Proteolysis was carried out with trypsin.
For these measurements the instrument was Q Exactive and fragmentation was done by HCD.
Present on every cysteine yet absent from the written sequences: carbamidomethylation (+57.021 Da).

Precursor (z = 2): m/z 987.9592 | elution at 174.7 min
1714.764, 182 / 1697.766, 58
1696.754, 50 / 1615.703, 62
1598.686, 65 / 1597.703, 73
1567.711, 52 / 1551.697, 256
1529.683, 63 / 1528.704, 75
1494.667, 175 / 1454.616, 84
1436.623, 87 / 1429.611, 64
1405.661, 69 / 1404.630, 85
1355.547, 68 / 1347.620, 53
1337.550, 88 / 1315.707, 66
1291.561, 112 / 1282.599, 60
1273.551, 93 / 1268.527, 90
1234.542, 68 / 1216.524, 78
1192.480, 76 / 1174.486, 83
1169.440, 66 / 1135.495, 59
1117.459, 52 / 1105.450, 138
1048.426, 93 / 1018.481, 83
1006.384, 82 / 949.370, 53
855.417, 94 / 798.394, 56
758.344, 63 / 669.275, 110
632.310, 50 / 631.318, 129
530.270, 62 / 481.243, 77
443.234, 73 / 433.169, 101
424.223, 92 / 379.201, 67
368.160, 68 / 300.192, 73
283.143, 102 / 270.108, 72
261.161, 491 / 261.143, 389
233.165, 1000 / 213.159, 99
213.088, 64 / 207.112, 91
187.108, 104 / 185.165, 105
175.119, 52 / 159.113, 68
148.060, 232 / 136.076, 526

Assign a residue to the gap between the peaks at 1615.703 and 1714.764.
Here the gap is 99.061, a match for valine (V) with its residue mass of 99.068.

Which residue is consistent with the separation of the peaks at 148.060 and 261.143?
The difference is 113.083, which corresponds to leucine or isoleucine (L/I), residue mass 113.084.

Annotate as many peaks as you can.
imm Y = 136.076; y1 = 148.060; VS-CO internal = 159.113; VL-CO internal = 185.165; VS internal = 187.108; PD internal = 213.088; VL internal = 213.159; a2 = 233.165; y2 = 261.143; b2 = 261.161; GPD internal = 270.108; SVL internal = 300.192; FYG internal = 368.160; b3 = 424.223; YGPD internal = 433.169; b4 = 481.243; y7 = 798.394; y8 = 855.417; y9 = 1018.481; y11 = 1282.599; b12 = 1429.611; y13 = 1494.667; y14 = 1551.697; b14-H2O = 1597.703; b14 = 1615.703; b15-H2O = 1696.754; b15-H2O M+1 = 1697.766; b15 = 1714.764

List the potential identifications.
LFYGPDTYYGHDVSVLE [99%]

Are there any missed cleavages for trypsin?
None were missed.